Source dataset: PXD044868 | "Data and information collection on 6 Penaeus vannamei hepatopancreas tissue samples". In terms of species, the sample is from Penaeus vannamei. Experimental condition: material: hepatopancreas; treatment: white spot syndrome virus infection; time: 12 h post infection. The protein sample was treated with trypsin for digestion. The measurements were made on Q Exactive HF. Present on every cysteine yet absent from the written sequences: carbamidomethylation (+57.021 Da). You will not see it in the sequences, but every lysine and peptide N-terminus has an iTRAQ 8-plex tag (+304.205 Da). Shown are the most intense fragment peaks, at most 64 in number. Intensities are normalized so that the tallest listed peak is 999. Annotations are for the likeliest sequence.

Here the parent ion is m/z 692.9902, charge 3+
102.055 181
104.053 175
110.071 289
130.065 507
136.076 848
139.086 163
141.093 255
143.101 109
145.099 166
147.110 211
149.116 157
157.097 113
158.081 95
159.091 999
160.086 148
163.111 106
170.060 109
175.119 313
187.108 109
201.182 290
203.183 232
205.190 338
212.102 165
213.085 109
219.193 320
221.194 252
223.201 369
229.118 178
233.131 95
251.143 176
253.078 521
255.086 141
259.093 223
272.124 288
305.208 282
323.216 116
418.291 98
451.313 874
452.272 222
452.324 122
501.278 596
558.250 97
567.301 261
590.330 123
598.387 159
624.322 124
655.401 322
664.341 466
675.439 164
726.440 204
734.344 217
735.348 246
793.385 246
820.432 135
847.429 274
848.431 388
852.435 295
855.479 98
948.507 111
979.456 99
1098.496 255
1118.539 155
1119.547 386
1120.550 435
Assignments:
* 159.09 = W immonium
* 136.08 = Y immonium
* 501.28 = y4+
* 664.34 = y5+
* 175.12 = y1+
* 852.44 = b5+
* 567.30 = b2+
* 1098.50 = b7+
* 793.39 = y6+
* 452.27 = b1+
* 102.06 = E immonium
* 251.14 = y4++
* 104.05 = M immonium
* 624.32 = b3+
* 979.46 = y7+
ID: FDGLDMDWEYPTQR
Match probability: 99%
Calculated mass: 2075.9565 Da
Precursor error: -3.7 ppm
Cleavage: one end was not made by the enzyme